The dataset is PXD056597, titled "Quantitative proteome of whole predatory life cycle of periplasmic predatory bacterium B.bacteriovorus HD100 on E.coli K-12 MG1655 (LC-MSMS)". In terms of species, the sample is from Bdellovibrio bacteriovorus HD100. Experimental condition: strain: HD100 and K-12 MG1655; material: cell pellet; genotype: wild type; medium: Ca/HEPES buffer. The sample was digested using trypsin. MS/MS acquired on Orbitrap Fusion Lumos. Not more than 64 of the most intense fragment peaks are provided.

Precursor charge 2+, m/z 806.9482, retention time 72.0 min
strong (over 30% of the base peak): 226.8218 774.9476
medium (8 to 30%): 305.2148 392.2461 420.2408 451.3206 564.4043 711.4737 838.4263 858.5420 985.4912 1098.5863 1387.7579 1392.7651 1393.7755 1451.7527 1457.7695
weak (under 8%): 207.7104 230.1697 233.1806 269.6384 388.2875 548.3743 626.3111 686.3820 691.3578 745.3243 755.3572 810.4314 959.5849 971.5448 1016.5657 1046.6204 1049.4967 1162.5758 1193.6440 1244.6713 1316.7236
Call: (tmtpro)-DM(ox)STFFIK(tmtpro)
ID confidence: very strong, 99%
Elemental formula: C62[13C]14H119N11[15N]4O20S; Share of listed intensity explained: 57%; Bond coverage: 7 of 7; Protein match: Signal peptidase I (lepB, Q6MPK1); Taxon: Bdellovibrio bacteriovorus
Annotated peaks: 451.3206 (y1); 564.4043 (y2); 711.4737 (y3); 858.5420 (y4); 959.5849 (y5); 1046.6204 (y6); 420.2408 (b1); 755.3572 (b4); 1049.4967 (b6); 1162.5758 (b7); 691.3578 (b4-CH4SO); 838.4263 (b5-CH4SO); 985.4912 (b6-CH4SO); 1098.5863 (b7-CH4SO); 392.2461 (a1); 626.3111 (a3); 774.9476 (p-CH4SO(2+)); 305.2148 (intact tag)